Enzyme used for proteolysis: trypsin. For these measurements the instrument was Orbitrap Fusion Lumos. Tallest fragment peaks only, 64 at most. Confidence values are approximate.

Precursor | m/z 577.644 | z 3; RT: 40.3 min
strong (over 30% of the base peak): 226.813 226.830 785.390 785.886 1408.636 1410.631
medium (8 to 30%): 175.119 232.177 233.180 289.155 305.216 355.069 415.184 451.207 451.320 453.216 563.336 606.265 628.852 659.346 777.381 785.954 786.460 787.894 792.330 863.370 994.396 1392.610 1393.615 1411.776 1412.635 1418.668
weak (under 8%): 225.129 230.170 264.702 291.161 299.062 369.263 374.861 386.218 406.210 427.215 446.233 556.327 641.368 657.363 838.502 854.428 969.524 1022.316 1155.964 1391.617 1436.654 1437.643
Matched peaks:
- y5, 606.27
- b5 2+, 563.34
- y7, 792.33
- y1, 175.12
- b6 2+, 628.85
- y8, 863.37
- tag ion, 305.22
- b1 2+, 369.26
- b7 2+, 657.36
Putative IDs:
  [+304.2071]-K[+304.2071]MAGQ[+0.9840]MGNER (0.90)
Formula: C59[13C]14H125N17[15N]4O22S2
Monoisotopic mass: 1729.9101 Da
Backbone bonds with an ion: 7 of 9
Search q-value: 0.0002
Residues whose order the peaks leave open: G4-Q5, N8-E9